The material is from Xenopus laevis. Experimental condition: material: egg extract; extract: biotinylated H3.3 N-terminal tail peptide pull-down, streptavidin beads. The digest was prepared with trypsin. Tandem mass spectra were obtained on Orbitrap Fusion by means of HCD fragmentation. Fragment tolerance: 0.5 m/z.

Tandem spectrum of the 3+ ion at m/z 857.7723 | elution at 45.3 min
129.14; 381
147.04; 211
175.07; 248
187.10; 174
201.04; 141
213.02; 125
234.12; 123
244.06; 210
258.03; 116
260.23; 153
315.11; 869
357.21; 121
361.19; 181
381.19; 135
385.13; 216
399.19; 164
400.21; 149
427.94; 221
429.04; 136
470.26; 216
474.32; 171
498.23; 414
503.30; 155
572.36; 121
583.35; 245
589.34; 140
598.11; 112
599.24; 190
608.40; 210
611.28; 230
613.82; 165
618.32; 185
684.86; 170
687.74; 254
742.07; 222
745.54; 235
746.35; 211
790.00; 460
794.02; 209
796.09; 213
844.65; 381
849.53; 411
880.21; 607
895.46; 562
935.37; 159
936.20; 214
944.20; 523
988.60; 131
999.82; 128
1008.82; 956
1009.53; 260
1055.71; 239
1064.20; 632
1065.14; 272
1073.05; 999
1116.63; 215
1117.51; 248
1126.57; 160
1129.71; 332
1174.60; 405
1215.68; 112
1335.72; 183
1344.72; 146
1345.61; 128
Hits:
1. ADQLQEQASQKEVQELKDSLQR (confident, 99%)
Monoisotopic mass: 2570.2936 Da | Cleavages seen: 14 of 21 | Neutral mass: 2570.295 Da | Stretches of unproven order: A1-D2, S9-K11, E15-K17, S19-Q21
Annotation:
  175.07 y1
  503.30 y4
  618.32 y5
  988.60 y8
  1116.63 y9
  1215.68 y10
  608.40 y10^2
  1344.72 y11
  844.65 y14^2
  880.21 y15^2
  944.20 y16^2
  1008.82 y17^2
  1073.05 y18^2
  187.10 b2
  315.11 b3
  399.19 y3-NH3
  1345.61 y11 isotope